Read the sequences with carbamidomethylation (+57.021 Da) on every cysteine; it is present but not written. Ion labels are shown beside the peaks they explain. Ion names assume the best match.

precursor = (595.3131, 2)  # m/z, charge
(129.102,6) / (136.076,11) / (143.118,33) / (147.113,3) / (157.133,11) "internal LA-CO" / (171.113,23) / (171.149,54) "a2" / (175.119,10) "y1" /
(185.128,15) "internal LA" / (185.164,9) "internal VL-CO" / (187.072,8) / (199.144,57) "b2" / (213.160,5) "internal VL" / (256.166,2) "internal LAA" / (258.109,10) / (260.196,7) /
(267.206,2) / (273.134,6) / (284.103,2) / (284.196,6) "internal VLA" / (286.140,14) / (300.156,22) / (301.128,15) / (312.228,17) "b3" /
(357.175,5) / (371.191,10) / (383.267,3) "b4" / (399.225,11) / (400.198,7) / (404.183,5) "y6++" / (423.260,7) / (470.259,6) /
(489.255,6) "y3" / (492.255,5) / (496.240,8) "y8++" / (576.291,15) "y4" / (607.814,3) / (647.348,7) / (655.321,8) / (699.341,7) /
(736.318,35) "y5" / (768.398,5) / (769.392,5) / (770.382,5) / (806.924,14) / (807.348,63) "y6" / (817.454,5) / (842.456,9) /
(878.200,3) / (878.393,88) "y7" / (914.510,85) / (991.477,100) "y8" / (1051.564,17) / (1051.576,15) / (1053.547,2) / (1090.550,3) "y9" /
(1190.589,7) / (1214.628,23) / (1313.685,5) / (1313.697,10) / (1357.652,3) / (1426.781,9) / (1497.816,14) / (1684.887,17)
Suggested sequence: VVLAACSWQR
Confidence: 0.99
Other contenders: nothing close
Mods: only the fixed ones
Error: +3.6 ppm
Cleavages seen: 8 of 9
Order taken from the database: W8-Q9

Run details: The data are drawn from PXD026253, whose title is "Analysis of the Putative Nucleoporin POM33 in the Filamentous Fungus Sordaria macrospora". The material is from Sordaria macrospora. Sample details: material: mycelium; medium: biomalt maize medium (BMM), liquid; time: 3 days growth; extract: anti-TagRFP-T pulldown, in-gel tryptic digest. Protease used: trypsin. For these measurements the instrument was Q Exactive HF. Fragments with a clear isotope pattern were recalculated as singly charged ions.